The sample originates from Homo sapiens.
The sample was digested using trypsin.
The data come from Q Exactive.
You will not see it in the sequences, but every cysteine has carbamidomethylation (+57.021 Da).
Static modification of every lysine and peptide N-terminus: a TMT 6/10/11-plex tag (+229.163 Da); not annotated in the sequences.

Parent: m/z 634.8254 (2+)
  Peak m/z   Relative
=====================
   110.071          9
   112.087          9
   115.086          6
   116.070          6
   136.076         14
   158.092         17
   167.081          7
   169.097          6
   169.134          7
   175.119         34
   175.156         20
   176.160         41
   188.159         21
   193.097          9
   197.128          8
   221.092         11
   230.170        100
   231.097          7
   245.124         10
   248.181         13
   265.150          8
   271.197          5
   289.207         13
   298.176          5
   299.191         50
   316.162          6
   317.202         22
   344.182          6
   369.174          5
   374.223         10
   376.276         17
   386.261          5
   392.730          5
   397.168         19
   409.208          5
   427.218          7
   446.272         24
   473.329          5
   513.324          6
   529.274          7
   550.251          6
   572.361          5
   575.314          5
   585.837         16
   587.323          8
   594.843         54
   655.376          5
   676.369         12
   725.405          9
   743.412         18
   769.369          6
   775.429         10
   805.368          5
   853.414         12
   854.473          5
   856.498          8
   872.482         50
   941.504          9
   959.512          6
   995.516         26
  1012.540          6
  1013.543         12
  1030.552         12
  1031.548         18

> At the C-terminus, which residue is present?
Residue: arginine (R).

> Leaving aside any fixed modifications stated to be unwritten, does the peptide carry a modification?
Yes. Mods: phosphorylation on S1.

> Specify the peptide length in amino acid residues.
9 residues long.

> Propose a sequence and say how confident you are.
#1 S(+79.97)PVTELASR, 99%

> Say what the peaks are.
* 112.087 = imm. R-NH3
* 158.092 = y1-NH3
* 175.119 = y1
* 230.170 = tag ion
* 245.124 = y2-NH3
* 298.176 = int(PVT)
* 316.162 = y3-NH3
* 344.182 = int(TEL)
* 369.174 = a1
* 397.168 = b1
* 427.218 = int(PVTE)
* 446.272 = y4
* 575.314 = y5
* 585.837 = precursor-H3PO4^2
* 725.405 = b5-H3PO4
* 775.429 = y7
* 805.368 = b5-H2O
* 854.473 = y8-H2O
* 872.482 = y8

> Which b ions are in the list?
b1.

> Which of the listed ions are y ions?
y1, y4, y5, y7 and y8.

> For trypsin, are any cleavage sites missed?
It has none.